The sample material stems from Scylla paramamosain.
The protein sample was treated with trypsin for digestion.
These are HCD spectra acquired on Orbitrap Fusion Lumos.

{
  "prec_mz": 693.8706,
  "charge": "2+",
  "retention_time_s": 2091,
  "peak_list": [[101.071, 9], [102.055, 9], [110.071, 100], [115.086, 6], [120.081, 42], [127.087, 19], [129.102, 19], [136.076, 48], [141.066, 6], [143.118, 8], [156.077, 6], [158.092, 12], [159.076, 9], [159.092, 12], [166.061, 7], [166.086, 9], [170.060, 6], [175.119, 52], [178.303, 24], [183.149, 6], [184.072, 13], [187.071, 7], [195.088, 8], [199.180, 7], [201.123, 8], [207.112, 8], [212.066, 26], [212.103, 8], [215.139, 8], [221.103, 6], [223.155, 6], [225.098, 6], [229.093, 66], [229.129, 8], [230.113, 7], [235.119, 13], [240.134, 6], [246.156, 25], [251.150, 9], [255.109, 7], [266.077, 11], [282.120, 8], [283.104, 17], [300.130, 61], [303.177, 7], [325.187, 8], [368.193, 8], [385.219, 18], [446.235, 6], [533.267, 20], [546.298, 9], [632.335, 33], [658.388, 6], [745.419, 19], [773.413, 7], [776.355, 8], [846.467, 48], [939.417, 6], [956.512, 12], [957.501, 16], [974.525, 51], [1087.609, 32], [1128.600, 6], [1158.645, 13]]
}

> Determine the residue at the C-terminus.
R, that is, arginine.

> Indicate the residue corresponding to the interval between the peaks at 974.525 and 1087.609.
With a residue mass of 113.084, leucine or isoleucine (L/I) matches the gap of 113.084.

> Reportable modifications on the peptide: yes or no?
The answer is no.

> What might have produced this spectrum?
NNALQTIVSAEAR, 99%

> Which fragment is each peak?
229.093 b2, 300.130 b3, 175.119 y1, 974.525 y9, 846.467 y8, 632.335 y6, 1087.609 y10, 212.066 b2-17, 246.156 y2, 533.267 y5, 745.419 y7, 283.104 b3-17, 957.501 y9-17, 1158.645 y11, 158.092 y1-17, 956.512 y9-18, 101.071 immonium Q, 159.076 internal SA, 102.055 immonium E, 229.129 y2-17, 215.139 internal TI, 282.120 b3-18, 212.103 internal QT-18, 230.113 internal QT, 141.066 internal SA-18, 446.235 y4

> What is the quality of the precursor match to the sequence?
The error is +0.3 ppm, given a calculated m/z of 693.8704.

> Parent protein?
Succinate dehydrogenase [ubiquinone] flavoprotein subunit, mitochondrial (O3P69_009343, A0AAW0TBB0), residues 576 to 588.

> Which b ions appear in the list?
b2 and b3.